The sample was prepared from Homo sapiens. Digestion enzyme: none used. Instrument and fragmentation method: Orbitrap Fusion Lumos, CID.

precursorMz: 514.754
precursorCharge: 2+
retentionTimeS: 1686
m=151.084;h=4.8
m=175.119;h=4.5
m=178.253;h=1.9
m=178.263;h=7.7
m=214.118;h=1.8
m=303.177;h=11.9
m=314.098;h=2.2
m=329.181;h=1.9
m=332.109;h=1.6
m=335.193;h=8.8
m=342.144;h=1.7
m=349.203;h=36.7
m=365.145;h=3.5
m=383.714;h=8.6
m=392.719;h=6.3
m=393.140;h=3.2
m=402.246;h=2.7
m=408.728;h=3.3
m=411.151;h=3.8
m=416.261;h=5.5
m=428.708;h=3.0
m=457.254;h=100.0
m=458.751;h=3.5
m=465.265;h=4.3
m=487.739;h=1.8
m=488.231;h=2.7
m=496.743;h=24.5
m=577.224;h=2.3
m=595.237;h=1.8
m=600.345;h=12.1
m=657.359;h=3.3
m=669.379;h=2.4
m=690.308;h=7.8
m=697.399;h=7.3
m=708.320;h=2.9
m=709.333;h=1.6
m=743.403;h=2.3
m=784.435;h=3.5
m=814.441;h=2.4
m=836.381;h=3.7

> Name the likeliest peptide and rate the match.
EDSPPSLQR - 99%

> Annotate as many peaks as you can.
349.20 y6(2+), 600.35 y5, 303.18 y2, 383.71 y7-H2O(2+), 697.40 y6, 392.72 y7(2+), 416.26 y3, 175.12 y1, 411.15 b4-H2O, 836.38 b8-H2O, 784.44 y7, 708.32 b7-H2O, 314.10 b3-H2O, 329.18 internal SLQ, 595.24 b6-H2O, 332.11 b3